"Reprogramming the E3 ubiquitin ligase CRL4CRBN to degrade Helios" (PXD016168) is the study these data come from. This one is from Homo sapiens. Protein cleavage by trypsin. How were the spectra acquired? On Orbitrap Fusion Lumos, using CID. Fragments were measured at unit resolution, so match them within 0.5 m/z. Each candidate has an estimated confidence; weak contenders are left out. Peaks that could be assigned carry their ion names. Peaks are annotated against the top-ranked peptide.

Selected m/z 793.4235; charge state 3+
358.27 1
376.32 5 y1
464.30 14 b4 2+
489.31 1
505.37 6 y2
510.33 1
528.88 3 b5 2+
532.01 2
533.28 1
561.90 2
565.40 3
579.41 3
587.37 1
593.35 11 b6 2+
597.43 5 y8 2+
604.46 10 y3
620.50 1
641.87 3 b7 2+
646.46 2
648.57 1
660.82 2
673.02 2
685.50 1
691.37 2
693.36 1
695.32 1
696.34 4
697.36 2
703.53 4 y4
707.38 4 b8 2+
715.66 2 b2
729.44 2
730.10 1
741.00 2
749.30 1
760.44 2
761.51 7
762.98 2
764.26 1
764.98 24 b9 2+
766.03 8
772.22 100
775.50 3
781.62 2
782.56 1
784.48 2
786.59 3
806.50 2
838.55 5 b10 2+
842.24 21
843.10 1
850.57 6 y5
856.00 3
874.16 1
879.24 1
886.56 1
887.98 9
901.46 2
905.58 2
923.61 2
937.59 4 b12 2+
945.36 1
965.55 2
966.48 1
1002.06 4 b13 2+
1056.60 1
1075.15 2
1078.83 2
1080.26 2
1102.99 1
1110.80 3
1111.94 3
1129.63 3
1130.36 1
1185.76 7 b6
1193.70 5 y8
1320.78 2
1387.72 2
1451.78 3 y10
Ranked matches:
#1 (tmt)-K(tmt)QPDEEPMDM(ox)VVEK(tmt)	99%
Molecular formula: C94[13C]12H175N20[15N]3O33S2; Precursor error: +0.4 ppm; Backbone bonds with an ion: 11 of 13; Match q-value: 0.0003; Source protein: Protein O-GlcNAcase (OGA, O60502); Location: 458-471; Neutral mass: 2377.249 Da; Order not fixed by the main ion series: K1-Q2, P3-D4